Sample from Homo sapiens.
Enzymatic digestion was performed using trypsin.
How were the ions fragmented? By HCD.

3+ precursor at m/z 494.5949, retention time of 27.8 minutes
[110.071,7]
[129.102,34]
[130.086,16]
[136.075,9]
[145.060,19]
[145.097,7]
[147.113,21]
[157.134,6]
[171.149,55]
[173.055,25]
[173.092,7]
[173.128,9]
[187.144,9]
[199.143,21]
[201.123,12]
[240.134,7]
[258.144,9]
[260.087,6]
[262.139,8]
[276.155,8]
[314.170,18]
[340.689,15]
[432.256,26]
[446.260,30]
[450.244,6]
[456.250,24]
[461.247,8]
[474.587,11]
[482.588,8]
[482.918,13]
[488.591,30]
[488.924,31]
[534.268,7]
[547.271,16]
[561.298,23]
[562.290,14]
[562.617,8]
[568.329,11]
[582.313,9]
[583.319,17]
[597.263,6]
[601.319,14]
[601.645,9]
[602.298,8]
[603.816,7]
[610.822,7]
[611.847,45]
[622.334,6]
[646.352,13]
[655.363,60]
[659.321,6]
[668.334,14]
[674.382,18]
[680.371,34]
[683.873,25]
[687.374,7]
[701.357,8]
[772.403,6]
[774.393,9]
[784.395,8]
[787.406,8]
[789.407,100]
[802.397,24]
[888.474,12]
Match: DGSSVRVTPHGLEK (0.99)
PTMs: none; Molecular formula: C62H104N20O22; Mass error: -0.4 ppm; Measured neutral mass: 1480.763 Da; Residues the ladder does not order: V5-V7
Assigned peaks:
- y12²⁺, 655.36
- y11²⁺, 611.85
- y1-H2O, 129.10
- y6, 680.37
- p-H2O³⁺ 13C, 488.92
- y4, 446.26
- p-H2O³⁺, 488.59
- b2, 173.06
- y13²⁺, 683.87
- b8, 802.40
- y13³⁺, 456.25
- y1, 147.11
- a2, 145.06
- y5, 583.32
- y1-NH3, 130.09
- b11²⁺, 547.27
- y6²⁺, 340.69
- b13²⁺, 668.33
- y12-H2O²⁺, 646.35
- internal-VT, 201.12
- y10²⁺, 568.33
- internal-VT-CO, 173.13
- y2-H2O, 258.14
- b7, 701.36
- y2, 276.16
- b8-H2O, 784.40
- internal-PHGLE, 534.27
- Imm-H, 110.07
- b12²⁺, 603.82
- b3, 260.09